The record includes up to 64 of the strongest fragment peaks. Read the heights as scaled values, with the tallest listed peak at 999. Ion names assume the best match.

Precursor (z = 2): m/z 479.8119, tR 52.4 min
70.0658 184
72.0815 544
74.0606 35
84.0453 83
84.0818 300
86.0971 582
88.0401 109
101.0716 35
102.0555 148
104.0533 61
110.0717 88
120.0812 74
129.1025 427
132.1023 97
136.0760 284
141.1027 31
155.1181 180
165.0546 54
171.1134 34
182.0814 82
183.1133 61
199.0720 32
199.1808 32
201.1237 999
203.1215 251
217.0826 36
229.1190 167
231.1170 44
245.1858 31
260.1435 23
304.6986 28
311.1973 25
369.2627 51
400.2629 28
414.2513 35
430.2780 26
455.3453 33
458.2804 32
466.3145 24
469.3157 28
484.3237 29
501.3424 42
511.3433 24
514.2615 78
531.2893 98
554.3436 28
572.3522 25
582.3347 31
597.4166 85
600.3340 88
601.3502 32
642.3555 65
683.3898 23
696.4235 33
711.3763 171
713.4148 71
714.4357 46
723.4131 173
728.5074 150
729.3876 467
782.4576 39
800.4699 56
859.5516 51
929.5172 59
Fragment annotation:
y1: 132.10
y2: 245.19
y4: 501.34
y6: 728.51
y7: 859.55
y7++: 430.28
b2: 231.12
b4: 458.28
b6: 714.44
b6-H2O: 696.42
a2: 203.12
int VKQI: 469.32
int KVKQ: 484.32
Imm-V: 72.08
Imm-Q-NH3: 84.05
Imm-K-NH3: 84.08
Imm-L/I: 86.10
Imm-Q: 101.07
Imm-M: 104.05
What it could be:
1. VMKVKQIL: 0.98
Chemical formula: C44H83N11O10S
Theoretical neutral mass: 957.6045 Da
Explained intensity: 33%
Bonds covered: 5 of 7
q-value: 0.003
From protein: Heat shock 70 kDa protein 14 (HSPA14, Q0VDF9)
Position in protein: 64-71
Measured neutral mass: 957.609 Da
Stretches of unproven order: K3-V4, K5-Q6

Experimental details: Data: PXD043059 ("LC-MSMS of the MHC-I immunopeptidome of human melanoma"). The origin of the sample is Homo sapiens. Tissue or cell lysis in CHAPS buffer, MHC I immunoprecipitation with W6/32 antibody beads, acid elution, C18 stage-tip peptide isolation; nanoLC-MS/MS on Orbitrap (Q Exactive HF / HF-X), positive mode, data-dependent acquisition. Sample details: extract: MHC class I immunoprecipitated peptides. The peptides were measured without protease digestion.